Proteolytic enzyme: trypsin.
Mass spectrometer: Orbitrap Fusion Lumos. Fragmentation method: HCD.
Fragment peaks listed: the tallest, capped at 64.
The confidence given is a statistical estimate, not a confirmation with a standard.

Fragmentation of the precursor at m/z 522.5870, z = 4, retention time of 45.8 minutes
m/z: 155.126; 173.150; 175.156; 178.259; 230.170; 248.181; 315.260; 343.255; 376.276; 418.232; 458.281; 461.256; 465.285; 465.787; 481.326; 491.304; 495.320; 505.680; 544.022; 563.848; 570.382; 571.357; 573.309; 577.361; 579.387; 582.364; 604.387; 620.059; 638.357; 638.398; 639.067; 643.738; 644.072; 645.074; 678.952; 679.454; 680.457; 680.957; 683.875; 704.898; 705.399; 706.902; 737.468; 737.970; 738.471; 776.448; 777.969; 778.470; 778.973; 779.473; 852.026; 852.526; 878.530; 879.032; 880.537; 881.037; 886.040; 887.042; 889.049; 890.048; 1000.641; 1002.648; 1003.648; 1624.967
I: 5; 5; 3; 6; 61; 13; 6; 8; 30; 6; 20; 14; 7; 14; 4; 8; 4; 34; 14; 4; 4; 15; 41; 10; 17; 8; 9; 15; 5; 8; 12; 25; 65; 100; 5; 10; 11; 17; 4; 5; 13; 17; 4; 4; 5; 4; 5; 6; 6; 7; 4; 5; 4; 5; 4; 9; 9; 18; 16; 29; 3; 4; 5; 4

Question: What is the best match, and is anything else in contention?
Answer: [TMT6plex]-IDDK[TMT6plex]PVK[TMT6plex]IDK[TMT6plex] [confident, 99%]

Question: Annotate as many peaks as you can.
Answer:
376.276	y1+
491.304	y2+
604.387	y3+
481.326	y4++
579.387	y6++
505.680	y7+++
544.022	y8+++
582.364	y9+++
343.255	b1+
458.281	b2+
573.309	b3+
465.787	b4++
563.848	b6++
495.320	b7+++
571.357	b9+++
570.382	y6-H2O++
315.260	a1+
230.170	cleaved tag